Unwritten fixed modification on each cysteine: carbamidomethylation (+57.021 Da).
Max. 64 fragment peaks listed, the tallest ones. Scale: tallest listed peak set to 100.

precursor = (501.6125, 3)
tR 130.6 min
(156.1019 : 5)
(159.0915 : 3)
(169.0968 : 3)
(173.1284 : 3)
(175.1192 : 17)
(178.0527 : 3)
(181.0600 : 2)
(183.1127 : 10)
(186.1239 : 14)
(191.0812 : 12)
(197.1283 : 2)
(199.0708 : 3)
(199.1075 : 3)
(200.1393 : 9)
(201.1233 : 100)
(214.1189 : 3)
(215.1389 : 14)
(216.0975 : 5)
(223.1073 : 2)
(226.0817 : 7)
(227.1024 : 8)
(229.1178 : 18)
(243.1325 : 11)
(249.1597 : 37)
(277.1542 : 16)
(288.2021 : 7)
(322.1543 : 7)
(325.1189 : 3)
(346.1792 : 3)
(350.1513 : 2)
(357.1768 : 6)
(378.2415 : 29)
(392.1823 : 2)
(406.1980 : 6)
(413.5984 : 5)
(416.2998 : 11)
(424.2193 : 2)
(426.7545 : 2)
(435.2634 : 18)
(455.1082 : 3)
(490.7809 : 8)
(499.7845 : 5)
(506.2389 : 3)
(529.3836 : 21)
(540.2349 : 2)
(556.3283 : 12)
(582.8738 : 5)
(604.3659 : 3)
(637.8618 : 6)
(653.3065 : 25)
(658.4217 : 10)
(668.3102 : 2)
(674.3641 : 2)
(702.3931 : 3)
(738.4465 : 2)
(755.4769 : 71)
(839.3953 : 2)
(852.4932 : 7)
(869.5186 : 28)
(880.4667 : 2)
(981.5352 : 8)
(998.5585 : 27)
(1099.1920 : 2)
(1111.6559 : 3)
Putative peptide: DLYLENPEIKIR
Confidence: confident, 99%
Formula: C68H111N17O21 | Monoisotopic mass: 1501.8140 Da | Intensity explained: 77% | Bonds covered: 10 of 11 | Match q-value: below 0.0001 | Protein match: Protein-glutamine gamma-glutamyltransferase 2 (Tgm2, P21981) | Protein's organism: Mus musculus | Order not fixed by the main ion series: D1-L2
Annotated peaks: 175.1192 -> y1, 288.2021 -> y2, 416.2998 -> y3, 529.3836 -> y4, 658.4217 -> y5, 755.4769 -> y6, 378.2415 -> y6++, 869.5186 -> y7, 435.2634 -> y7++, 998.5585 -> y8, 499.7845 -> y8++, 1111.6559 -> y9, 556.3283 -> y9++, 637.8618 -> y10++, 229.1178 -> b2, 392.1823 -> b3, 200.1393 -> y3-NH3++, 738.4465 -> y6-NH3, 852.4932 -> y7-NH3, 426.7545 -> y7-NH3++, 981.5352 -> y8-NH3, 490.7809 -> y8-H2O++, 201.1233 -> a2, 199.1075 -> internal PE-CO, 215.1389 -> internal LE-CO, 227.1024 -> internal PE, 243.1325 -> internal LE, 249.1597 -> internal LY-CO, 277.1542 -> internal LY, 357.1768 -> internal LEN, 406.1980 -> internal YLE

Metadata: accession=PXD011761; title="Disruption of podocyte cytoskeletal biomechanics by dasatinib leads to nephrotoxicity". Species: Mus musculus. Experimental condition: strain: conditionally immortalized mouse podocyte line; material: differentiated podocytes (cultured cells); treatment: dasatinib; dose: 2 µM; time: 1 h treatment; extract: phosphotyrosine immunoprecipitation, in-gel trypsin digest. Protein cleavage by trypsin. Analysis was carried out on Q Exactive.